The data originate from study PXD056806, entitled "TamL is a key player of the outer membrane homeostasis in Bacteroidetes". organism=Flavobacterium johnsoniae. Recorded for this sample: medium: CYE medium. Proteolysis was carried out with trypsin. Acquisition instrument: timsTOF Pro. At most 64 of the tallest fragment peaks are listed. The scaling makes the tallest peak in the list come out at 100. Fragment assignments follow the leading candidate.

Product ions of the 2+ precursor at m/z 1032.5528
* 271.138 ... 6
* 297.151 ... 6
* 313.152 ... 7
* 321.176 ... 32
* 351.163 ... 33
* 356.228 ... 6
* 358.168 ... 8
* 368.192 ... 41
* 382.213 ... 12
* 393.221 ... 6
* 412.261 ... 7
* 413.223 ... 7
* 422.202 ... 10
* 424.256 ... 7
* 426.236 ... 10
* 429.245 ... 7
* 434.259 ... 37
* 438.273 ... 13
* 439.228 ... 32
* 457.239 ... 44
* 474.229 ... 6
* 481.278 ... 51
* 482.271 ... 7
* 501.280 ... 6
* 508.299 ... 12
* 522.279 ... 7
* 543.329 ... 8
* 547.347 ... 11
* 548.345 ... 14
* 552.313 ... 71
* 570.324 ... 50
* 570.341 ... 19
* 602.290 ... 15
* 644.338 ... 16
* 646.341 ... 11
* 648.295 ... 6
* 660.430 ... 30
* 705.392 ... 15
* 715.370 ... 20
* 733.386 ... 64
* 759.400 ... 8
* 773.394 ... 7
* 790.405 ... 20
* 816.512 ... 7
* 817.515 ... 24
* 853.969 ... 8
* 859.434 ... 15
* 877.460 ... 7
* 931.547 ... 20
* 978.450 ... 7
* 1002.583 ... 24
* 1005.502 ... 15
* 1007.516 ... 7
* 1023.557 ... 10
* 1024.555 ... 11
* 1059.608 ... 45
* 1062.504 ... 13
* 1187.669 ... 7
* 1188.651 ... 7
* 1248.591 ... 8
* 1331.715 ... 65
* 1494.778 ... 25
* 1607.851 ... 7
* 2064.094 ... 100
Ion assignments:
321.18 → y3 +SSK
434.26 → y4 +L
547.35 → y5 +L
660.43 → y6 +I
816.51 → y8 +GV
931.55 → y9 +N[Deamidated]
1002.58 → y10 +A
1059.61 → y11 +G
1187.67 → y12 +Q
1331.72 → y14 +GS
1494.78 → y15 +Y
1607.85 → y16 +L
853.97 → y17^2 +V
271.14 → b4
358.17 → b5 +S
457.24 → b6 +V
570.32 → b7 +L
733.39 → b8 +Y
790.41 → b9 +G
1005.50 → b11 +SQ
1062.50 → b12 +G
1248.59 → b14 +AN[Deamidated]
439.23 → b6-H2O
552.31 → b7-H2O
715.37 → b8-H2O
859.43 → b10-H2O
429.25 → a6
705.39 → a8
1023.56 → precursor-H2O^2
2064.09 → precursor
Matches: {"GAAASVLYGSQGAN[Deamidated]GVILLSSK": 0.95}
Molecular formula: C90H150N24O31
Theoretical neutral mass: 2063.0899 Da
Share of listed intensity explained: 66%
Cleavages seen: 15 of 21
Residues whose order the peaks leave open: G1-A4, G15-V16, S20-K22